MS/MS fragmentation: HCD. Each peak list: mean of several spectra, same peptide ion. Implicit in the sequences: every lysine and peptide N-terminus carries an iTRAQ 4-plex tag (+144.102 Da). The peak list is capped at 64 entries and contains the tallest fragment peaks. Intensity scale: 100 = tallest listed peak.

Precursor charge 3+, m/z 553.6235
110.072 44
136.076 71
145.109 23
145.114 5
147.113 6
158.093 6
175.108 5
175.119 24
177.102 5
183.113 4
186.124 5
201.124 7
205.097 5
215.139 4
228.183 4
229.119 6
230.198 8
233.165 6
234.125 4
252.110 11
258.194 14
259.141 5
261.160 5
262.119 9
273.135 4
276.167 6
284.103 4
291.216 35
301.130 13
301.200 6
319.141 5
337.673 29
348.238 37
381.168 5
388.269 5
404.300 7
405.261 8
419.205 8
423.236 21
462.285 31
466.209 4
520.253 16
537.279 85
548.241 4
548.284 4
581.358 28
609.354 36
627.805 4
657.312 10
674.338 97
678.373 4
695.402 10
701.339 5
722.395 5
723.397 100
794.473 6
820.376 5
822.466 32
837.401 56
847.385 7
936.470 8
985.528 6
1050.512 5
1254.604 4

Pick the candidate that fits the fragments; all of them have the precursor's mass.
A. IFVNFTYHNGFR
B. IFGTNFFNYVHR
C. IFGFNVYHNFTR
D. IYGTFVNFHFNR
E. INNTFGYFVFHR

C: IFGFNVYHNFTR.

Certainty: very high
Ion assignments: y1 = 175.119 | y2 = 276.167 | y3 = 423.236 | y4 = 537.279 | y5 = 674.338 | y5++ = 337.673 | y6 = 837.401 | y6++ = 419.205 | y7 = 936.470 | y8 = 1050.512 | y10 = 1254.604 | y10++ = 627.805 | y11++ = 701.339 | b1 = 258.194 | b2 = 405.261 | b3 = 462.285 | b4 = 609.354 | b5 = 723.397 | b6 = 822.466 | b7 = 985.528 | y1-NH3 = 158.093 | y2-NH3 = 259.141 | y4-NH3 = 520.253 | y5-NH3 = 657.312 | y6-NH3 = 820.376 | a1 = 230.198 | a4 = 581.358 | a5 = 695.402 | a6 = 794.473 | internal FG-CO = 177.102 | internal FG = 205.097 | internal FN-CO = 234.125 | internal HN = 252.110 | internal FN = 262.119 | internal YH-CO = 273.135 | internal YH = 301.130 | internal GFN = 319.141 | internal FGFN = 466.209 | imm(H) = 110.072 | imm(Y) = 136.076 | whole tag = 145.109